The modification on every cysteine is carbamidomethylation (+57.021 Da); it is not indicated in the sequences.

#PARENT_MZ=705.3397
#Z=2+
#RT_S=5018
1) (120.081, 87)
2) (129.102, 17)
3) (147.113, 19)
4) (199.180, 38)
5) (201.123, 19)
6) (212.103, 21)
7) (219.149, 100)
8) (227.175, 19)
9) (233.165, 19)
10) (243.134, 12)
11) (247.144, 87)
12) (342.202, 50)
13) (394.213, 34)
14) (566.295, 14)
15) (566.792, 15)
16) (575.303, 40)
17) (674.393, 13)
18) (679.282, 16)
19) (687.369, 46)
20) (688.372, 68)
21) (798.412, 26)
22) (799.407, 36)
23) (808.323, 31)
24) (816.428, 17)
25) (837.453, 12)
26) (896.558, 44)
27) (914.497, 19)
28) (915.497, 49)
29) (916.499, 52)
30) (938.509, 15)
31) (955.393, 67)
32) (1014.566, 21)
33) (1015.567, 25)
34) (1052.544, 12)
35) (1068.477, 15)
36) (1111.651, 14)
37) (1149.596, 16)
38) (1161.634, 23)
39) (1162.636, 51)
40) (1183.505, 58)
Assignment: ILDIFEETCGGR 90%
Calculated mass: 1408.6657 Da
Explained intensity: 28%
Bond coverage: 5 of 11
Peaks accounted for:
- y6, 679.28
- y7, 808.32
- y8, 955.39
- y9, 1068.48
- y10, 1183.51
- b2, 227.18
- b3, 342.20
- a2, 199.18
- Imm-F, 120.08

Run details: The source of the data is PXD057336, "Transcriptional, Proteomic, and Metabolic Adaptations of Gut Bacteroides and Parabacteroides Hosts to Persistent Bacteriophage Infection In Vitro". Cleavage enzyme: trypsin. Fragmentation: HCD; instrument: Orbitrap Exploris 480.